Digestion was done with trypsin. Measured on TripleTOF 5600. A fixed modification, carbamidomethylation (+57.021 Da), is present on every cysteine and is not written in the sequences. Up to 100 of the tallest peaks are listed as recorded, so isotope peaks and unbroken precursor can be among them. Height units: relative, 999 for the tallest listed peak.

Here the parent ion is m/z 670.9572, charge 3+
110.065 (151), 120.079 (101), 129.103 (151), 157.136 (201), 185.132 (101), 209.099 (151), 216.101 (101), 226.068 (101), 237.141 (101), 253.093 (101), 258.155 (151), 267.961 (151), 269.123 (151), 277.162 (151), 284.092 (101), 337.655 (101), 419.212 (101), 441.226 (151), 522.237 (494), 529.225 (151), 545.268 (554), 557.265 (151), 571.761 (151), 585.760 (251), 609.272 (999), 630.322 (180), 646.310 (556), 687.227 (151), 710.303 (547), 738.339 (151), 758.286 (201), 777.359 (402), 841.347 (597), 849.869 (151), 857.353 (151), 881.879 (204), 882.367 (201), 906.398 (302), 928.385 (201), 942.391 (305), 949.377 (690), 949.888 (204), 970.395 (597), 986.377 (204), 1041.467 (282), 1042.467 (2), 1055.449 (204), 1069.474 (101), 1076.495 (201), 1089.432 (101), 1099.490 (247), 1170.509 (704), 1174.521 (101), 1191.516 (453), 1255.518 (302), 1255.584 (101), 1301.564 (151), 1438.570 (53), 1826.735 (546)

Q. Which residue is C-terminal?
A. The residue is arginine (R).

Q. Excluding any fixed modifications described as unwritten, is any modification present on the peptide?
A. Yes, oxidation on M5 and oxidation on M17.

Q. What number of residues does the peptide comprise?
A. 18 residues.

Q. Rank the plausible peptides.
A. IASEM(ox)AHDAVEMTSAEM(ox)R
Assignment confidence: 0.99

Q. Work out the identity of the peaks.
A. 157.136 -> a2, 185.132 -> b2, 253.093 -> int. HD, 258.155 -> y2-64, 522.237 -> y4, 545.268 -> y5-64, 585.760 -> b11^2, 609.272 -> y5, 710.303 -> y6, 777.359 -> y7-64, 841.347 -> y7, 906.398 -> y8-64, 942.391 -> b9, 949.377 -> y17^2, 970.395 -> y8, 1041.467 -> b10, 1042.467 -> b10 iso1, 1069.474 -> y9, 1170.509 -> b11, 1255.518 -> y11, 1301.564 -> b12, 1826.735 -> y16